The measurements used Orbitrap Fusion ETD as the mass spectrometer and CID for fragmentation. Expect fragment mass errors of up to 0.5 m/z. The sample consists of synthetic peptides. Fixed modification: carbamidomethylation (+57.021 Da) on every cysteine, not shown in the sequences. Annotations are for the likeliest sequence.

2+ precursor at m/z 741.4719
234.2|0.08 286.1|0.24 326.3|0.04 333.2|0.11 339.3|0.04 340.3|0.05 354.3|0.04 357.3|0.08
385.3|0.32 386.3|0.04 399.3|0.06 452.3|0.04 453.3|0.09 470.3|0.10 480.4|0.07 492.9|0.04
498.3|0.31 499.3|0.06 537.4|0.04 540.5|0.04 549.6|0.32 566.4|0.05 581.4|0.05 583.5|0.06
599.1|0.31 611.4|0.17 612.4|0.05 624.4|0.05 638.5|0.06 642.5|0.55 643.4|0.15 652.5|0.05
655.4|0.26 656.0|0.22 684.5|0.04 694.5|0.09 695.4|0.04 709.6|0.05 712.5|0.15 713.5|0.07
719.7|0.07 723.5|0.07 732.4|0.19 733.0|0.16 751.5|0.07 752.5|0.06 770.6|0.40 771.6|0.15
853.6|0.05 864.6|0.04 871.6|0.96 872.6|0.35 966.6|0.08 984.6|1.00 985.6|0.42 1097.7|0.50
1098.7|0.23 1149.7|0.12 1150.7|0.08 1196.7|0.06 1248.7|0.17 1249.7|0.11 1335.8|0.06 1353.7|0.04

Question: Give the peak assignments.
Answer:
y2 +SK: 234.2
y3 +V: 333.2
y6 +PLV: 642.5
y7 +K: 770.6
y8 +T: 871.6
y9 +L: 984.6
y9++: 492.9
y10 +I: 1097.7
y10++: 549.6
y11 +V: 1196.7
y11++: 599.1
y12++ +I: 655.4
b3 +GDI: 286.1
b4 +V: 385.3
b5 +I: 498.3
b6 +L: 611.4
b7 +T: 712.5
b11: 1149.7
b12 +V: 1248.7
b13 +S: 1335.8
y6-H2O: 624.4
y8-H2O: 853.6
y9-H2O: 966.6
b5-H2O: 480.4
b7-H2O: 694.5
a4: 357.3
a5: 470.3
a6: 583.5
a7: 684.5
p-H2O++: 732.4
b4 M+1: 386.3
b5 M+1: 499.3
b6 M+1: 612.4
y6 M+1: 643.4
b7 M+1: 713.5
y7 M+1: 771.6
y8 M+1: 872.6
y9 M+1: 985.6
y10 M+1: 1098.7
b11 M+1: 1150.7
b12 M+1: 1249.7

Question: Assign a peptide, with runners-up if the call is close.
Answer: GDIVILTKPLVVSK (confident, 99%)